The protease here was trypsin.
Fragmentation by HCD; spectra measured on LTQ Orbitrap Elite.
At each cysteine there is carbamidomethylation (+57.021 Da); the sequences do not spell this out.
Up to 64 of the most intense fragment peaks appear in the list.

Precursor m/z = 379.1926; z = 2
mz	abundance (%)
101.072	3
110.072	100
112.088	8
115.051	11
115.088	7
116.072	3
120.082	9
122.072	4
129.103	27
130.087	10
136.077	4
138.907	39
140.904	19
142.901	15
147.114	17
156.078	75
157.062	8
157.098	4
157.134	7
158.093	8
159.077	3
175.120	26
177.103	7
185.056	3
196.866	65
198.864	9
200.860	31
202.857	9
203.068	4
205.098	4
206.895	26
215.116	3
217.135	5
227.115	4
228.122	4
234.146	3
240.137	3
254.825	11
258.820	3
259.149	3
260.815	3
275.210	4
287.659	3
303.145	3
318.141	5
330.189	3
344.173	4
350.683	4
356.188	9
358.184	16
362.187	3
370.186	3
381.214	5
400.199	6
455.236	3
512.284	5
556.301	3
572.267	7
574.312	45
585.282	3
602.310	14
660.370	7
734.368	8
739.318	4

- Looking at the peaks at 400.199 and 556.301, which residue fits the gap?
  The residue mass of arginine (R) is 156.101, which matches the gap of 156.102.

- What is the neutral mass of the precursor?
  Multiplying (m/z − 1.00728) by 2 gives a neutral mass of 756.371 Da.

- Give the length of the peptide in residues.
  A total of 7 residues.

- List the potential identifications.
  GGSRPFH
Probability correct: 99%

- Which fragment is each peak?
  y1 +H = 156.078 | y2 +F = 303.145 | y3 +P = 400.199 | y4 +R = 556.301 | y6(2+) +GS = 350.683 | b2 +GG = 115.051 | b4 +SR = 358.184 | b5 +P = 455.236 | b5(2+) = 228.122 | b6 +F = 602.310 | b6-NH3 = 585.282 | a4 = 330.189 | a6 = 574.312 | p-H2O(2+) = 370.186 | imm H = 110.072 | imm R-NH3 = 112.088 | imm F = 120.082